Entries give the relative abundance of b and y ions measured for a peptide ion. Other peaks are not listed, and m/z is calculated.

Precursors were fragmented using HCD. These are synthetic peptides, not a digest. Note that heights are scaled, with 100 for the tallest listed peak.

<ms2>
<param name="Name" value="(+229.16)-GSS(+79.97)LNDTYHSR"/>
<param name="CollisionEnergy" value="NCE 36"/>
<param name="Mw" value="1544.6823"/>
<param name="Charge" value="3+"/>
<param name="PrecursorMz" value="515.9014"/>
<mz>399.210 562.273 262.151 663.321 175.119 778.348 200.109 281.640 332.164 389.678 892.391 287.192 374.224 446.699 883.376</mz>
<rel_int>100 80 47 46 43 36 28 22 19 15 12 11 9 8 5</rel_int>
<assignment>"y3+" "y4+" "y2+" "y5+" "y1+" "y6+" "y3++" "y4++" "y5++" "y6++" "y7+" "b1+" "b2+" "y7++" "b6+"</assignment>
</ms2>

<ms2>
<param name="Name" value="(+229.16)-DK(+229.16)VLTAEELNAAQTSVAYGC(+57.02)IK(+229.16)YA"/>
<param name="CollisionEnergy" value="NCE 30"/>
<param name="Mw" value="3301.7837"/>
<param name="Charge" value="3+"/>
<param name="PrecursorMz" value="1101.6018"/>
<mz>821.974 786.456 857.493 1174.613 672.892 921.522 940.512 1103.576 729.434 1360.713 1100.615 972.046 1461.761 610.376 1273.681 608.371 1589.819 1344.777 345.197 723.460 883.491 1015.562 543.850 914.608 1457.862 1065.096 1713.979 1215.735</mz>
<rel_int>100 87 66 63 58 56 52 43 42 27 26 25 22 21 19 16 11 10 9 8 8 8 6 6 6 5 5 4</rel_int>
<assignment>"b11++" "b10++" "b12++" "y8+" "b8++" "b13++" "y6+" "y7+" "b9++" "y10+" "b17++" "b14++" "y11+" "y3+" "y9+" "b7++" "y12+" "b8+" "b1+" "y4+" "y5+" "b15++" "b6++" "b4+" "b9+" "b16++" "b12+" "b7+"</assignment>
</ms2>

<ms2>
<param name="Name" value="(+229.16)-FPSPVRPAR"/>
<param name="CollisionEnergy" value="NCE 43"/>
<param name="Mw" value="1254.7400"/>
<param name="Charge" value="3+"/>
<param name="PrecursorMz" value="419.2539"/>
<mz>377.239 175.119 343.209 440.262 561.323 348.219 391.735 474.291 246.156 172.108 695.431 879.516 782.463 250.159 541.321</mz>
<rel_int>100 45 44 34 31 15 7 6 5 3 3 3 2 1 1</rel_int>
<assignment>"b1+" "y1+" "y3+" "y8++" "b3+" "y6++" "y7++" "b2+" "y2+" "y3++" "y6+" "y8+" "y7+" "y4++" "b8++"</assignment>
</ms2>

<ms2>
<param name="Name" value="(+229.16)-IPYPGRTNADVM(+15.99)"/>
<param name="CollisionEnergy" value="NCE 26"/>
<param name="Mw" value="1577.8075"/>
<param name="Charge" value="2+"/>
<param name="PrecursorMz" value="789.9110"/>
<mz>1236.568 343.254 657.854 707.388 603.370 976.452 618.788 166.053 265.122 1139.515 1413.769 440.307 457.276 507.800 600.340 1314.700</mz>
<rel_int>100 75 52 13 8 8 7 5 2 2 2 1 1 1 1 1</rel_int>
<assignment>"y11+" "b1+" "b10++" "b11++" "b3+" "y9+" "y11++" "y1+" "y2+" "y10+" "b11+" "b2+" "b6++" "b7++" "b9++" "b10+"</assignment>
</ms2>

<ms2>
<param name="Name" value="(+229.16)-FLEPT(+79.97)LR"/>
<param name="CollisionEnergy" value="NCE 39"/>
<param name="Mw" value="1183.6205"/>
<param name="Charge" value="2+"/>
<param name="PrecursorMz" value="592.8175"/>
<mz>619.365 175.119 377.239 490.323 288.203 716.418</mz>
<rel_int>100 62 37 31 30 3</rel_int>
<assignment>"b3+" "y1+" "b1+" "b2+" "y2+" "b4+"</assignment>
</ms2>

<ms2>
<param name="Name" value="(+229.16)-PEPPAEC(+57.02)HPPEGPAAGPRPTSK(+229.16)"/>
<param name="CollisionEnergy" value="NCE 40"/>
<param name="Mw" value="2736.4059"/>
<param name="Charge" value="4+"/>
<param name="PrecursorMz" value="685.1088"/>
<mz>747.417 795.944 634.370 456.266 850.451 1010.481 698.891 530.965 721.408 661.408 553.318 605.859 498.614 1147.540 761.390 376.276 463.308 486.295 521.814 1267.732 557.333 564.355 574.274 1493.827 764.359 848.404 971.584 1042.621 1210.711 1396.775 331.208 650.371 729.039 864.473 944.488 1141.581 1590.880</mz>
<rel_int>100 97 63 57 45 41 31 29 21 20 15 13 12 10 8 7 5 5 4 4 3 3 3 3 2 2 2 2 2 2 1 1 1 1 1 1 1</rel_int>
<assignment>"y13++" "y14++" "y11++" "b2+" "b6+" "b7+" "y12++" "y14+++" "b5+" "y4+" "b3+" "y10++" "y13+++" "b8+" "y20+++" "y1+" "y2+" "y7++" "y8++" "y11+" "y9++" "y3+" "b8++" "y13+" "b12++" "b14++" "y7+" "y8+" "y10+" "y12+" "y4++" "b4+" "y19+++" "y15++" "y16++" "y20++" "y14+"</assignment>
</ms2>

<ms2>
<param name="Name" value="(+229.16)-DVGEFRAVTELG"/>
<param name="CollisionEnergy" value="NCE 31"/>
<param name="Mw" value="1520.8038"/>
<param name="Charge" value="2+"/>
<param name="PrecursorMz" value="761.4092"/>
<mz>667.351 630.330 345.197 723.893 892.489 1177.621 467.253 444.266 1078.553 189.123 602.830 552.306 777.398 501.287 502.772 589.319 745.420 419.214 1021.531 1204.652</mz>
<rel_int>100 62 60 58 37 32 22 19 17 15 10 9 8 6 5 5 4 3 3 2</rel_int>
<assignment>"b10++" "b4+" "b1+" "b11++" "y8+" "y11+" "b6++" "b2+" "y10+" "y2+" "b9++" "b8++" "b5+" "b3+" "b7++" "y6+" "y7+" "y4+" "y9+" "b9+"</assignment>
</ms2>

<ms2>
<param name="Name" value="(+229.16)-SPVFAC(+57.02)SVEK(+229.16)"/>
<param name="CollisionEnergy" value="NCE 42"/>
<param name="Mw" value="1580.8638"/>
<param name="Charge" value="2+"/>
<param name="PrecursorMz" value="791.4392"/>
<mz>317.202 376.276 513.323 505.318 660.392 691.419 851.449 731.429 604.387 922.487 891.460 1069.555 414.255 978.492 1265.676 1077.560</mz>
<rel_int>100 77 51 39 34 24 20 17 16 15 10 10 9 6 5 2</rel_int>
<assignment>"b1+" "y1+" "b3+" "y2+" "b4+" "y4+" "y5+" "b5+" "y3+" "y6+" "b6+" "y7+" "b2+" "b7+" "y9+" "b8+"</assignment>
</ms2>